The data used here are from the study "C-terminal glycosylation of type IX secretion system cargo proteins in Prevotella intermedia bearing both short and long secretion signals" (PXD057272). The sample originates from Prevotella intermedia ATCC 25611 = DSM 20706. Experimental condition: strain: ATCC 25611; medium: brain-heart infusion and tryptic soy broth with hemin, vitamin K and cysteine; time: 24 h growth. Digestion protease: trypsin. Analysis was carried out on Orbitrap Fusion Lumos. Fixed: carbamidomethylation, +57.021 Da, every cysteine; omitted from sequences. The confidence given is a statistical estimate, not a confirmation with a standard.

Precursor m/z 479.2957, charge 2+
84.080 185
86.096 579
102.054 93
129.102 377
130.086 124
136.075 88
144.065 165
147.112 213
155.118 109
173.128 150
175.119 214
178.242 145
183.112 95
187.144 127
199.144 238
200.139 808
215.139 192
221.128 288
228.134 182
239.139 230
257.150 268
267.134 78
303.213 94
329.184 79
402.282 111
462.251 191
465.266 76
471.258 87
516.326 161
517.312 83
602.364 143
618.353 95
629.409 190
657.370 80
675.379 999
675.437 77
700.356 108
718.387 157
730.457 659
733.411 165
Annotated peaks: 147.11: y1 +K; 303.21: y2 +R; 402.28: y3 +V; 516.33: y4 +N; 629.41: y5 +I; 730.46: y6 +T; 228.13: b2 +NI; 329.18: b3 +T; 129.10: y1-18; 130.09: y1-17; 200.14: a2; 84.08: imm K-17; 86.10: imm L/I
Ranking:
1. NITINVRK - 0.99
Molecular formula: C41H76N14O12
Theoretical neutral mass: 956.5767 Da
Precursor error: +0.1 ppm
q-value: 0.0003
Order not shown by the fragments: N1-I2